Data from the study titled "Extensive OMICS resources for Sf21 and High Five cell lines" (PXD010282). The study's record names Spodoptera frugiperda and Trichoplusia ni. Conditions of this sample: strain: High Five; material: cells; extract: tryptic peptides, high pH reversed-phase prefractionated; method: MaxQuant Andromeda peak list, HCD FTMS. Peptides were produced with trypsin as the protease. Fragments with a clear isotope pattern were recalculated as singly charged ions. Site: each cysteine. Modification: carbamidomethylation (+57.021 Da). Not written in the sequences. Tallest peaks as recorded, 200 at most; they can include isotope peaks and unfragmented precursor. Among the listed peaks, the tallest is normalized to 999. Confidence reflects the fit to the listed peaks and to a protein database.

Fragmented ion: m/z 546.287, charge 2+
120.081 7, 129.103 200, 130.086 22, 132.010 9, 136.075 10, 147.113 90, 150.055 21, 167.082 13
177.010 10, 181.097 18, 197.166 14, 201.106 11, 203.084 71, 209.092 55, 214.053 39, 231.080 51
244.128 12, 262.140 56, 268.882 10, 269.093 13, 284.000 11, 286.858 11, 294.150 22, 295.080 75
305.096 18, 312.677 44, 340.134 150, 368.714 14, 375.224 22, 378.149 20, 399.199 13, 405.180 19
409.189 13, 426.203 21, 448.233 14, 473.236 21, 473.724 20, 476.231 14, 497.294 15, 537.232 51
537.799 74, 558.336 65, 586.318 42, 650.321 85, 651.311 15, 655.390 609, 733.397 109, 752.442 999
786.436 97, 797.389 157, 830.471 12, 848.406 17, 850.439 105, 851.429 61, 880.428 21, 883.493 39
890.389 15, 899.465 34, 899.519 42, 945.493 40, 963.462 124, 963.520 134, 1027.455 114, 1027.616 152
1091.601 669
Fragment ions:
147.113: y1
558.336: y5
655.390: y6
752.442: y7
209.092: b2
340.134: b3
848.406: b8
473.236: b9^2
129.103: y1-H2O
130.086: y1-NH3
181.097: a2
Shortlist:
  (pyro)-QPMPPGTRPK 0.99
Chemical formula: C48H78N14O13S; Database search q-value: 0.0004; Neutral mass: 1090.559 Da